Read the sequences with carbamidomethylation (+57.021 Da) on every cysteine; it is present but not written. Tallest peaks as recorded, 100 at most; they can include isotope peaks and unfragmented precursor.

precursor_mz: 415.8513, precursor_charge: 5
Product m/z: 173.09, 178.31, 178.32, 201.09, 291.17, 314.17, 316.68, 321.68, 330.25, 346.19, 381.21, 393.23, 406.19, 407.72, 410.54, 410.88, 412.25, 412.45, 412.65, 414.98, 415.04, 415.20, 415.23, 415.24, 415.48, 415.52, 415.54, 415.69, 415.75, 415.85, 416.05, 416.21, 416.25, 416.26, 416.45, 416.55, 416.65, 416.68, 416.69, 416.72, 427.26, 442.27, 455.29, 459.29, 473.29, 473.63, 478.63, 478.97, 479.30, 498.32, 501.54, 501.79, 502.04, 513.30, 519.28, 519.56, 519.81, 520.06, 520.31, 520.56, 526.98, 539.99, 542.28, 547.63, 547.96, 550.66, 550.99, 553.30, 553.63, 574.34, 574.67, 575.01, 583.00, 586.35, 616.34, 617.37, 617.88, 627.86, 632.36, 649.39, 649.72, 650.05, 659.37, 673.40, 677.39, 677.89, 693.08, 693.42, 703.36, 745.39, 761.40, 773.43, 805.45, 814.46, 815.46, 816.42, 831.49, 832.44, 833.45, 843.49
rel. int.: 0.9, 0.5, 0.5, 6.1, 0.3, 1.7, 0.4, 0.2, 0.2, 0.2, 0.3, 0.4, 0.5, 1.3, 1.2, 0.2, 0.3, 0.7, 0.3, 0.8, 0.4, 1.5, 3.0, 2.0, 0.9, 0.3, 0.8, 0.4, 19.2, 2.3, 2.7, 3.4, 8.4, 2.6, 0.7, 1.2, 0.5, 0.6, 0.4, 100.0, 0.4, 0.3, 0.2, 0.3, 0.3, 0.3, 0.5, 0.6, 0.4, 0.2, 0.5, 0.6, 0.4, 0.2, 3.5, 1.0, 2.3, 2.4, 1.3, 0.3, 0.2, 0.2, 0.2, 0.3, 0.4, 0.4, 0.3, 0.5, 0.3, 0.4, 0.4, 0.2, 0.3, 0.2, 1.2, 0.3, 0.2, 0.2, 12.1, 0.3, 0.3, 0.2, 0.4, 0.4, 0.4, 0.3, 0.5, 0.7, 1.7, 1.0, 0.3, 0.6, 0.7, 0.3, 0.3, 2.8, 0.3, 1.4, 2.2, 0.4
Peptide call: KLAEAEALTPSKPKPAAKPK (confidence 90%)
Calculated monoisotopic mass: 2074.2150 Da
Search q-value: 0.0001
Stretches of unproven order: K1-A3, A5-E6, A7-L8, T9-P15, K18-P19
Peaks accounted for: 478.63 is y(14)^3+, 498.32 is z(5), 617.37 is z(12)^2+, 473.29 is z(14)^3+, 539.99 is z(16)^3+, 583.00 is z(17)^3+, 442.27 is b(4), 321.68 is b(6)^2+, 330.25 is c(3), 459.29 is c(4), 659.37 is c(6), 843.49 is c(8), 526.98 is c(15)^3+, 550.66 is c(16)^3+, 574.34 is c(17)^3+, 649.39 is c(19)^3+, 412.25 is precursor-H2O^5+, 412.45 is precursor-NH3^5+, 415.85 is precursor^5+, 519.56 is precursor^4+, 412.65 is precursor-NH3^5+ iso1, 416.05 is precursor^5+ iso1, 473.63 is z(14)^3+ iso1, 478.97 is y(14)^3+ iso1, 479.30 is y(14)^3+ iso2, 519.81 is precursor^4+ iso1, 520.06 is precursor^4+ iso2, 520.31 is precursor^4+ iso3, 550.99 is c(16)^3+ iso1, 574.67 is c(17)^3+ iso1, 575.01 is c(17)^3+ iso2, 617.88 is z(12)^2+ iso1, 649.72 is c(19)^3+ iso1, 650.05 is c(19)^3+ iso2
Likely co-fragmented peptide: AEIIDGSK, 2+, precursor 416.72. Ions: 201.09 is b(2), 291.17 is y(3), 314.17 is b(3), 406.19 is y(4), 427.26 is b(4), 519.28 is y(5), 542.28 is b(5), 632.36 is y(6), 761.40 is y(7)

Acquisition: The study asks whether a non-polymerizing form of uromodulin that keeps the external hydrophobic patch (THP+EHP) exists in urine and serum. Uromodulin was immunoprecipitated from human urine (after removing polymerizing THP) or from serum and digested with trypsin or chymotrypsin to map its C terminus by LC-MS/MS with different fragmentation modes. Sample details: organism: Homo sapiens; method: Orbitrap Fusion Lumos, trypsin digest, EThcD. Enzyme: trypsin. Fragmentation: EThcD.